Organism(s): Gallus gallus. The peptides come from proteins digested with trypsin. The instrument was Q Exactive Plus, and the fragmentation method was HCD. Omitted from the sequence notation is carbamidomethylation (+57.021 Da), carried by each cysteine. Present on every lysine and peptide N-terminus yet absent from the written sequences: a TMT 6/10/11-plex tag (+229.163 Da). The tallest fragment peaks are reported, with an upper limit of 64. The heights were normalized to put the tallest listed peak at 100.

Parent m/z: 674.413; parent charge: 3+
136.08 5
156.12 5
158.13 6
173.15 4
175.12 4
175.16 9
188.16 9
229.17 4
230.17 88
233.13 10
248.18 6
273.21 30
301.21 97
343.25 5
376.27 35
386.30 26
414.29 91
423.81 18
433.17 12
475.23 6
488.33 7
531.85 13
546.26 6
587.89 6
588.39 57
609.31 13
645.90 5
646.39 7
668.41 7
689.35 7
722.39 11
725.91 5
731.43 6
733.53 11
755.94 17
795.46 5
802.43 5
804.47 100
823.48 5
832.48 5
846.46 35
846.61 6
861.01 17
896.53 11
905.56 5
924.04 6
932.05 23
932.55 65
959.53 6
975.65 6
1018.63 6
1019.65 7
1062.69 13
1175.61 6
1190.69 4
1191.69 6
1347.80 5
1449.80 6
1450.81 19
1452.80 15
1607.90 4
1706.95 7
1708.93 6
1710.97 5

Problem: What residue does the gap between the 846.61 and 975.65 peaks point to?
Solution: They sit 129.04 apart, and that matches glutamate (E) (residue mass 129.04).

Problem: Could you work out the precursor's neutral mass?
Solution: 2020.217 Da, found by subtracting 1.00728 from the m/z and multiplying the difference by 3.

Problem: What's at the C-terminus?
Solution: The residue is lysine (K).

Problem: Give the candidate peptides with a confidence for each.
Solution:
  ALPYGDISELKK	secure

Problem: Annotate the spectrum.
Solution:
  136.08 Imm-Y
  230.17 cleaved tag
  273.21 a1
  301.21 b1
  376.27 y1
  386.30 a2
  414.29 b2
  423.81 y3(2+)
  433.17 PYGD internal
  488.33 y4(2+)
  531.85 y5(2+)
  546.26 PYGDI internal
  588.39 y6(2+)
  645.90 y7(2+)
  668.41 precursor-18(3+)
  731.43 b5
  733.53 y2
  755.94 y9(2+)
  795.46 y10-18(2+)
  804.47 y10(2+)
  823.48 b11(2+)
  846.46 b6
  846.61 y3
  861.01 y11(2+)
  959.53 b7
  975.65 y4
  1062.69 y5
  1175.61 b9

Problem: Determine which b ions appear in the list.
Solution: b1, b2, b5, b6, b7, b9 and b11.

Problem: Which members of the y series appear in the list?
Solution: y1, y2, y3, y4, y5, y6, y7, y9, y10 and y11.

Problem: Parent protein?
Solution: Polypeptide N-acetylgalactosaminyltransferase (GALNT7, A0A3Q2U9V6), residues 486 to 497.